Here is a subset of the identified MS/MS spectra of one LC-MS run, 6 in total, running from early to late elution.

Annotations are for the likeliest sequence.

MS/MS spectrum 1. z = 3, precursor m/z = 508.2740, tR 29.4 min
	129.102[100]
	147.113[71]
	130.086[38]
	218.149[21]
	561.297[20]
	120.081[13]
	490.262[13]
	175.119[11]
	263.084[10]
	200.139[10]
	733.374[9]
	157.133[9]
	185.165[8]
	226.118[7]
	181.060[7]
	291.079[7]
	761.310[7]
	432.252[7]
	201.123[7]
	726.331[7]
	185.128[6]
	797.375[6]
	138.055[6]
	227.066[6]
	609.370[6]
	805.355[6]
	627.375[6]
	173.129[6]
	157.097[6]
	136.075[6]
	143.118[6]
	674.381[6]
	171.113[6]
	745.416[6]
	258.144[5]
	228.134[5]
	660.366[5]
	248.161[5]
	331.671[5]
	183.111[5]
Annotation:
* 147.113 = y(1)+
* 248.161 = y(2)+
* 726.331 = y(6)+
* 797.375 = y(7)+
* 200.139 = b(2)+
* 627.375 = b(7)+
* 129.102 = y(1)-H2O+
* 130.086 = y(1)-NH3+
* 432.252 = y(4)-H2O+
* 733.374 = y(7)-CH4SO+
* 183.111 = b(2)-NH3+
* 609.370 = b(7)-H2O+
Sequence: AKLAAATVAM[+15.9949]ETTTK
Confidence: 90%
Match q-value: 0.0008

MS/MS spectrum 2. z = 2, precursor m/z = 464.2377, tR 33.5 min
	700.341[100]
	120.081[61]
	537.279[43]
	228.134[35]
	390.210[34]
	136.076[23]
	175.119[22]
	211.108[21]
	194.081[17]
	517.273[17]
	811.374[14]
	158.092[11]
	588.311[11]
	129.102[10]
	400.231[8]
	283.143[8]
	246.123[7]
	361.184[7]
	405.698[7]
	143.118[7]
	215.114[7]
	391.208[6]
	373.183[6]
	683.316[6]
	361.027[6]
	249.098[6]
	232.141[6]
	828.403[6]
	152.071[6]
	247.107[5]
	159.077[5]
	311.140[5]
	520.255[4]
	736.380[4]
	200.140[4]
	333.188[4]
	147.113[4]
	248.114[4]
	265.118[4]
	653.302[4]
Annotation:
* 175.119 = y(1)+
* 232.141 = y(2)+
* 333.188 = y(3)+
* 390.210 = y(4)+
* 537.279 = y(5)+
* 700.341 = y(6)+
* 828.403 = y(7)+
* 228.134 = b(2)+
* 158.092 = y(1)-NH3+
* 215.114 = y(2)-NH3+
* 683.316 = y(6)-NH3+
* 811.374 = y(7)-NH3+
* 405.698 = y(7)-H2O++
* 211.108 = b(2)-NH3+
* 520.255 = b(4)-H2O+
* 200.140 = a(2)+
* 159.077 = int. GT
* 283.143 = int. YF-CO
* 311.140 = int. YF
* 120.081 = Imm-F
* 136.076 = Imm-Y
Sequence: VQYFGTGR
Confidence: 99%
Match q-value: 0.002

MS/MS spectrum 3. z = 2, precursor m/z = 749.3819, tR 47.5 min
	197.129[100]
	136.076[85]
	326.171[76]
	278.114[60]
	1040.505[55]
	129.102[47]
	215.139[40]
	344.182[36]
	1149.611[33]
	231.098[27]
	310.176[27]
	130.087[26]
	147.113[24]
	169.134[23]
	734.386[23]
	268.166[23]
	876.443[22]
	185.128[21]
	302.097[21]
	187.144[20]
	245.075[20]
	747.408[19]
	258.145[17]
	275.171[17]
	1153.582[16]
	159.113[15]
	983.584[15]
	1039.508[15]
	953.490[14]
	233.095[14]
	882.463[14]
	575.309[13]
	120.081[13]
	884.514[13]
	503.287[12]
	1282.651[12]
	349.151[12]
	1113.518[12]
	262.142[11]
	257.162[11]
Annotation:
* 147.113 = y(1)+
* 310.176 = y(2)+
* 882.463 = y(7)+
* 953.490 = y(8)+
* 1149.611 = y(10)+
* 575.309 = y(10)++
* 278.114 = b(2)+
* 349.151 = b(3)+
* 129.102 = y(1)-H2O+
* 130.087 = y(1)-NH3+
* 268.166 = int. APV
* 136.076 = Imm-Y
Sequence: YNAPVAISEKDYK
Confidence: 99%
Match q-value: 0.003

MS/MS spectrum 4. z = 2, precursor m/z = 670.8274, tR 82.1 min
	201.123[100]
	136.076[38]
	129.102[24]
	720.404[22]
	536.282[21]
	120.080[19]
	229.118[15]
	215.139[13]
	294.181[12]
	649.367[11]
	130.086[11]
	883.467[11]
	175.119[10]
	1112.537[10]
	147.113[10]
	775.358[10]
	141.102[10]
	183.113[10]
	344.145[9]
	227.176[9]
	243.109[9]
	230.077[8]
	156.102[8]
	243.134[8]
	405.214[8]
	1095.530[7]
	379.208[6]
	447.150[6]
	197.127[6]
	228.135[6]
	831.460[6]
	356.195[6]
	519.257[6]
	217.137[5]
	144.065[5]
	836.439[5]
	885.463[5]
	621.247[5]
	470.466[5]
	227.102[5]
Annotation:
* 147.113 = y(1)+
* 294.181 = y(2)+
* 536.282 = y(4)+
* 649.367 = y(5)+
* 720.404 = y(6)+
* 883.467 = y(7)+
* 1112.537 = y(9)+
* 229.118 = b(2)+
* 344.145 = b(3)+
* 621.247 = b(5)+
* 129.102 = y(1)-H2O+
* 130.086 = y(1)-NH3+
* 405.214 = y(3)-NH3+
* 519.257 = y(4)-NH3+
* 201.123 = a(2)+
* 228.135 = int. IN
* 230.077 = int. DN
* 243.109 = int. NQ
* 356.195 = int. INQ
* 120.080 = Imm-F
* 136.076 = Imm-Y
Sequence: DIDNYAINQFK
Confidence: 99%
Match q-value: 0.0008

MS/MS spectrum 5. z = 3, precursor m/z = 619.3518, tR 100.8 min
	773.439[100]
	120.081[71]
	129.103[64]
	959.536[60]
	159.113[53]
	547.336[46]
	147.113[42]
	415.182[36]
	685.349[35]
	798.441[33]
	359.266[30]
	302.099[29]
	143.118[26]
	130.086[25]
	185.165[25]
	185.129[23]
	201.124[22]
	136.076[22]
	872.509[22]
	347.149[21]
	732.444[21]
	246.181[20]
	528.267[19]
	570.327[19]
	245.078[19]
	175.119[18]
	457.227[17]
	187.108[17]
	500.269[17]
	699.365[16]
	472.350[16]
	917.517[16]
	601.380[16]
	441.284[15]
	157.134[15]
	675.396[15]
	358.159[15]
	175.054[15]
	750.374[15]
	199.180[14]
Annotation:
* 147.113 = y(1)+
* 246.181 = y(2)+
* 359.266 = y(3)+
* 472.350 = y(4)+
* 773.439 = y(7)+
* 872.509 = y(8)+
* 959.536 = y(9)+
* 441.284 = b(4)+
* 570.327 = b(5)+
* 685.349 = b(6)+
* 798.441 = b(7)+
* 129.103 = y(1)-H2O+
* 130.086 = y(1)-NH3+
* 302.099 = int. GDE
* 358.159 = int. EDI
* 415.182 = int. GDEI
* 457.227 = int. VEDI
Sequence: VNKVEDIVSVGDEILVK
Confidence: 99%
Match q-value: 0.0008

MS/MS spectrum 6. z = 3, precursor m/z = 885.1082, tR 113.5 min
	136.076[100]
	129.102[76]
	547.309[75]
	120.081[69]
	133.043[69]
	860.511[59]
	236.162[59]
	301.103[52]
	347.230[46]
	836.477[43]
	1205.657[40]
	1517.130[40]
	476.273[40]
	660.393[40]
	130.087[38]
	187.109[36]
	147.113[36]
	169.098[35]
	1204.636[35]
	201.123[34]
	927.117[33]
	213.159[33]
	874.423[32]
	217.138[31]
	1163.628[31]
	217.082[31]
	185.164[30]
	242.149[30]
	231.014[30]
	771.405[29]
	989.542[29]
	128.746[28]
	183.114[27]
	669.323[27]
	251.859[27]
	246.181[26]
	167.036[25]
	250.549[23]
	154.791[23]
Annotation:
* 147.113 = y(1)+
* 246.181 = y(2)+
* 347.230 = y(3)+
* 476.273 = y(4)+
* 547.309 = y(5)+
* 660.393 = y(6)+
* 860.511 = y(8)+
* 1204.636 = y(11)+
* 213.159 = b(2)+
* 129.102 = y(1)-H2O+
* 130.087 = y(1)-NH3+
* 185.164 = a(2)+
* 120.081 = Imm-F
* 133.043 = Imm-C(cam)
Sequence: VIGSDTFDNGVIC[+57.0215]ASEQSIIAETVK
Confidence: 90%
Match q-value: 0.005

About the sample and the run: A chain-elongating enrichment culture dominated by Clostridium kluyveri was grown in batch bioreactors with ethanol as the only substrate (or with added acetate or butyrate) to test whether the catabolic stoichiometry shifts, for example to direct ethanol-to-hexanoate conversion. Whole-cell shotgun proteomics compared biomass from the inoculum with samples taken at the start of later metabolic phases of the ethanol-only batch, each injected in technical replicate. Sample details: organism: Clostridium kluyveri-dominated enrichment culture; material: cell pellet; medium: mineral medium. Proteolytic enzyme: trypsin. The spectra come from Q Exactive, and fragmentation was by HCD.